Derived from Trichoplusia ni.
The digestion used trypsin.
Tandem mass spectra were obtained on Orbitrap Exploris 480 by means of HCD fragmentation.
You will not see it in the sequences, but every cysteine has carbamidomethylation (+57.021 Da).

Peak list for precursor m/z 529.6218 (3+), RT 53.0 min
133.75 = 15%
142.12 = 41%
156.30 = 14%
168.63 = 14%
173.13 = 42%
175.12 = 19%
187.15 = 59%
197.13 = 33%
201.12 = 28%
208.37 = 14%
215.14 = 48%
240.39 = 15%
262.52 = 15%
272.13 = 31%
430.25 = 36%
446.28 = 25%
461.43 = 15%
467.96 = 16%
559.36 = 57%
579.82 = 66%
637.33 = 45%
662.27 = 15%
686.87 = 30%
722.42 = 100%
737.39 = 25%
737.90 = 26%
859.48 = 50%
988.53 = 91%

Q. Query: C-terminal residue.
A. Arginine, R.

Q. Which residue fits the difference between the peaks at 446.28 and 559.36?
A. The gap comes to 113.08. The residue that fits is leucine or isoleucine (L/I), residue mass 113.08.

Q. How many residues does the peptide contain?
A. The peptide is 14 residues long.

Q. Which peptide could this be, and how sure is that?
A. LTVDGIEHYLVATR (99%)

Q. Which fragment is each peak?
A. internal-TV-CO = 173.13, y1 = 175.12, a2 = 187.15, b2-H2O = 197.13, internal-TV = 201.12, b2 = 215.14, internal-VDG = 272.13, y7 2+ = 430.25, y4 = 446.28, y5 = 559.36, y10 2+ = 579.82, y11 2+ = 637.33, y12 2+ = 686.87, y6 = 722.42, y13 2+ = 737.39, y13 2+ isotope = 737.90, y7 = 859.48, y8 = 988.53